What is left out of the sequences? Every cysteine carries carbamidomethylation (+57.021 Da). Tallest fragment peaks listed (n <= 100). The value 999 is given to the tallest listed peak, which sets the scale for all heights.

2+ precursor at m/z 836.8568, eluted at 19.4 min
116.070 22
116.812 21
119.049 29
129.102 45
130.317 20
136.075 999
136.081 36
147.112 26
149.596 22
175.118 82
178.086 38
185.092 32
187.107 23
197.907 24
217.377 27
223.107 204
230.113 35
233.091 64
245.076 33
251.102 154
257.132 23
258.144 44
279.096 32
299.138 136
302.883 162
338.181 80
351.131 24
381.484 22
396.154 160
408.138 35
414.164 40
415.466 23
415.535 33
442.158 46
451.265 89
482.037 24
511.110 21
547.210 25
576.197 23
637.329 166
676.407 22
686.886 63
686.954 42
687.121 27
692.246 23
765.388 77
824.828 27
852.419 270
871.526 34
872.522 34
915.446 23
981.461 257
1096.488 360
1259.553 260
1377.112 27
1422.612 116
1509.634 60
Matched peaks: y1+ +R (175.118); y2+ +Y (338.181); y3+ +I (451.265); y5+ +GE (637.329); y6+ +Q (765.388); y7+ +S (852.419); y8+ +E (981.461); y9+ +D (1096.488); y10+ +Y (1259.553); y11+ +Y (1422.612); y12+ +S (1509.634); b2+ +YS (251.102); b3+ +Y (414.164); b2-H2O+ (233.091); b3-H2O+ (396.154); a2+ (223.107); int. DE (245.076); int. YD (279.096); int. YDE (408.138); int. YYD (442.158); immonium Y (136.075)
Putative peptide: YSYYDESQGEIYR
Confidence in the match: 99%
PTMs: none | Chemical formula: C75H101N17O27 | Error: -3.7 ppm | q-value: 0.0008 | From protein: Protein MEMO1 (Memo1, Q91VH6) | Species: Mus musculus

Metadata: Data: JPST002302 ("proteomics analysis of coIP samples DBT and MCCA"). Species: Mus musculus. The sample: treatment: anti-DBT antibody pull-down. The peptides result from digestion with trypsin. MS2 spectra: HCD, acquired on Q Exactive.